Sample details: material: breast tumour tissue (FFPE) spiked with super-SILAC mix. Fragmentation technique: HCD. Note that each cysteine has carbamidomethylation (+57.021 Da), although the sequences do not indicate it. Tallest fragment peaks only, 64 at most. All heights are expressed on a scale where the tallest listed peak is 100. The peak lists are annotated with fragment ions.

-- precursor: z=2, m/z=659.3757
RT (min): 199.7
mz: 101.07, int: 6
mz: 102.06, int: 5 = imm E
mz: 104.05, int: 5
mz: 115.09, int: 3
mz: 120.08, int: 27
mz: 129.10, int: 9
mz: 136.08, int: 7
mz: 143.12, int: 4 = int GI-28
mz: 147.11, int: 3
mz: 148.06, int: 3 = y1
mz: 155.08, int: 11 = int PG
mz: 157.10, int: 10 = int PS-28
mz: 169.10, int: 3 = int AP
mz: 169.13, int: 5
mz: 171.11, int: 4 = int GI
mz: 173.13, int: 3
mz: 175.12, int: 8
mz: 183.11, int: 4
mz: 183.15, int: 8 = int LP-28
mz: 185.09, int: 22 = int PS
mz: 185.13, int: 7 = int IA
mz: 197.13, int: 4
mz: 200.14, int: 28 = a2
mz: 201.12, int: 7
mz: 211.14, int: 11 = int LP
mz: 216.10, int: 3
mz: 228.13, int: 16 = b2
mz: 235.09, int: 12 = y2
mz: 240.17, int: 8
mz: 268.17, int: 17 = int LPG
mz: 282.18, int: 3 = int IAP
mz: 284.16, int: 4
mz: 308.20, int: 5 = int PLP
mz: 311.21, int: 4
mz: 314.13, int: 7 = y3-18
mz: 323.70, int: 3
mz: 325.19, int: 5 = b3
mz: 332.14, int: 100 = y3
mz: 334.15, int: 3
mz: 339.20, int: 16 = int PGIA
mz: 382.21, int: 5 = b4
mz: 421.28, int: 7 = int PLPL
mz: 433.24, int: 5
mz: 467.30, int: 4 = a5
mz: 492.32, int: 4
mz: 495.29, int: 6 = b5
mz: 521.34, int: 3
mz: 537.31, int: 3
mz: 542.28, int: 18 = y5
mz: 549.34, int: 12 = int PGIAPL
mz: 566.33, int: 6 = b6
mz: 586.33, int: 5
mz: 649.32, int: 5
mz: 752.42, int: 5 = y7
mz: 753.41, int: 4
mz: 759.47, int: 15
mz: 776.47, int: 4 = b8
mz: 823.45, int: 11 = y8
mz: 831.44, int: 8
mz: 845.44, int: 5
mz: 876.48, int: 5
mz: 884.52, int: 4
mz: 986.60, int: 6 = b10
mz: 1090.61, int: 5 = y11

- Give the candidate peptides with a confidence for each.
  NLPGIAPLPLPSE
Match confidence: 0.99
Next best: none close

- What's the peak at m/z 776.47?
  The m/z 776.47 peak is b8, meaning the first 8 residues (NLPGIAPL), charge 1+.